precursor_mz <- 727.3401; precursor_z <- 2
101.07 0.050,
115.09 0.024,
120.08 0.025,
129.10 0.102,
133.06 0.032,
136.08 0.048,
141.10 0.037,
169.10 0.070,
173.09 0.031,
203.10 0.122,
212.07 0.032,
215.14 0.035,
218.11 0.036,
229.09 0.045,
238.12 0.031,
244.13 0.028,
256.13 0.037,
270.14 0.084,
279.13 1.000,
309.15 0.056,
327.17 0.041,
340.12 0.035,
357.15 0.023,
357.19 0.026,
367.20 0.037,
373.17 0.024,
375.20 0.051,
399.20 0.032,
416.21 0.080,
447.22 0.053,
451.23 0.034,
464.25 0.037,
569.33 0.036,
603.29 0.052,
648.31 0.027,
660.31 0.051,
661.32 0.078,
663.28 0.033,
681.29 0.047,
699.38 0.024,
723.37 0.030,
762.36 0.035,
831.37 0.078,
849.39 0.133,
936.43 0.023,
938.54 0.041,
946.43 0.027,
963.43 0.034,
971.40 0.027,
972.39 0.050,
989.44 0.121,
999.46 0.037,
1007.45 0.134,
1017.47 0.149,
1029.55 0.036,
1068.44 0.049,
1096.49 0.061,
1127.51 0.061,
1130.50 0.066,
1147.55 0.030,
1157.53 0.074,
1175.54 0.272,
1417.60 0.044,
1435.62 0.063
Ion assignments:
y2 +PY: 279.13
y4 +PA: 447.22
y11: 1127.51
b3 +ASP: 256.13
b4 +A: 327.17
b7 +PSH: 648.31
b9 +NS: 849.39
b11 +GT: 1007.45
b13 +PA: 1175.54
b3-H2O: 238.12
b4-H2O: 309.15
b8-NH3^2: 373.17
b9-H2O: 831.37
b11-H2O: 989.44
b13-H2O: 1157.53
a13: 1147.55
PA-CO internal: 141.10
PA internal: 169.10
TPA internal: 270.14
TPAP internal: 367.20
imm. Y: 136.08
Putative peptide: ASPAPSHNSGTPAPY
P(correct): 98%
Alternative assignments: n/a
Elemental formula: C63H92N18O22
Monoisotopic mass: 1452.6634 Da
Bond coverage: 6 of 14
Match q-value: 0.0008
Source protein: CCR4-NOT transcription complex subunit 3 (Cnot3, Q8K0V4)
Measured neutral mass: 1452.666 Da

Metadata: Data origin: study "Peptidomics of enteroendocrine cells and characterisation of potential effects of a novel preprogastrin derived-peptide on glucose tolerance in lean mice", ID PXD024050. Species sampled: Mus musculus. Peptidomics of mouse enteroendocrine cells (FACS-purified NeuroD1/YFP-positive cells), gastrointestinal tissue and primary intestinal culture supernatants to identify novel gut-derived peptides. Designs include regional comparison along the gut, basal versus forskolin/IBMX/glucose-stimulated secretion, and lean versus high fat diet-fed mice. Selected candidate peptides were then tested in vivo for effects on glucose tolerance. Was there a digestion step? No, the peptides were measured without protease treatment. Analysis was carried out on Q Exactive.